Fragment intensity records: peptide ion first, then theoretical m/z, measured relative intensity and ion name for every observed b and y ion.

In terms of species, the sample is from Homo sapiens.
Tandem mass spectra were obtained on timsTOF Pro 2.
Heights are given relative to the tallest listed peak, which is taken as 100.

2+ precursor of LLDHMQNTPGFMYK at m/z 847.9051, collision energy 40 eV
310.18	100	y(2)
441.22	72	y(3)
479.26	79	b(4)
610.30	87	b(5)
738.36	25	b(6)
742.36	62	y(6)
843.41	33	y(7)
852.40	66	b(7)
953.45	45	b(8)
957.45	57	y(8)
1085.51	24	y(9)
1468.63	28	y(12)

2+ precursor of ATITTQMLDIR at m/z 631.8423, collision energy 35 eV
288.20	80	y(2)
387.22	34	b(4)
403.23	48	y(3)
488.27	58	b(5)
516.31	100	y(4)
647.35	63	y(5)
775.41	38	y(6)
860.45	61	b(8)
876.46	91	y(7)
977.51	65	y(8)
1088.57	47	b(10)
1090.59	48	y(9)

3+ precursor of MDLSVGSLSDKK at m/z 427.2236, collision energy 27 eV
247.07	74	b(2)
460.76	100	y(9)++
477.27	94	y(4)
517.30	82	y(10)++
574.81	53	y(11)++
590.35	86	y(5)
677.38	42	y(6)
734.40	25	y(7)
833.47	92	y(8)
920.50	73	y(9)